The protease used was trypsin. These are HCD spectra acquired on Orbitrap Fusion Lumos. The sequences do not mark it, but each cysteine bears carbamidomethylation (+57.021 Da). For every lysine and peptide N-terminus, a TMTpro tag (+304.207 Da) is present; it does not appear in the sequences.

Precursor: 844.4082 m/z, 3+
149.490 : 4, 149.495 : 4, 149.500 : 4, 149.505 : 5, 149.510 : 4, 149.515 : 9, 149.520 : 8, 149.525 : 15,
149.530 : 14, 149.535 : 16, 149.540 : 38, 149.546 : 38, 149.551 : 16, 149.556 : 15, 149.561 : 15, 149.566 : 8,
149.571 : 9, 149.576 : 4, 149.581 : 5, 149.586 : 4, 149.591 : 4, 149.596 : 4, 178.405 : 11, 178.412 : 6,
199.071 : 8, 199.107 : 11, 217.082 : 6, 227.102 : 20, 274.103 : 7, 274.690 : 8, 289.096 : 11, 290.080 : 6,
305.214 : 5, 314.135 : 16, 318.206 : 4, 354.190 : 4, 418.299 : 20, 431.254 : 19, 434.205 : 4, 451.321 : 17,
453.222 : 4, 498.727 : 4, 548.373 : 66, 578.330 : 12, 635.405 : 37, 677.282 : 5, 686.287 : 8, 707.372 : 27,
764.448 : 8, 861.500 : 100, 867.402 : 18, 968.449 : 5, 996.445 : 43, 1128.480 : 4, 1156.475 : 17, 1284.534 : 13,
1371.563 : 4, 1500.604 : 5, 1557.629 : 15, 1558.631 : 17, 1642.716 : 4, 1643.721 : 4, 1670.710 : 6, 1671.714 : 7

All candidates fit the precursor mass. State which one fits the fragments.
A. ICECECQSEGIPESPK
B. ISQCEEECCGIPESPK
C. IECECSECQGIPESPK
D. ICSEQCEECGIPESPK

Choice A (ICECECQSEGIPESPK). Matched b and y ions per candidate: 19 for A, 12 for B, 14 for C and 13 for D.

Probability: 99%
Ions assigned: 861.500 -> y5 | 548.373 -> y2 | 996.445 -> b5 | 635.405 -> y3 | 707.372 -> b3 | 227.102 -> PE internal | 418.299 -> b1 | 431.254 -> y5++ | 867.402 -> b4 | 1156.475 -> b6 | 1558.631 -> b10 isotope | 451.321 -> y1 | 314.135 -> PES internal | 1557.629 -> b10 | 1284.534 -> b7 | 578.330 -> b2 | 199.107 -> PE-CO internal | 289.096 -> CQ internal | 764.448 -> y4 | 274.690 -> y2++ | 199.071 -> SE-H2O internal | 274.103 -> SEG internal | 1671.714 -> b11 isotope | 217.082 -> SE internal | 290.080 -> CE internal | 1670.710 -> b11 | 1500.604 -> b9 | 968.449 -> y14-H2O++ | 305.214 -> tag ion | 1128.480 -> a6 | 1643.721 -> a11 isotope | 1371.563 -> b8 | 318.206 -> y3++ | 1642.716 -> a11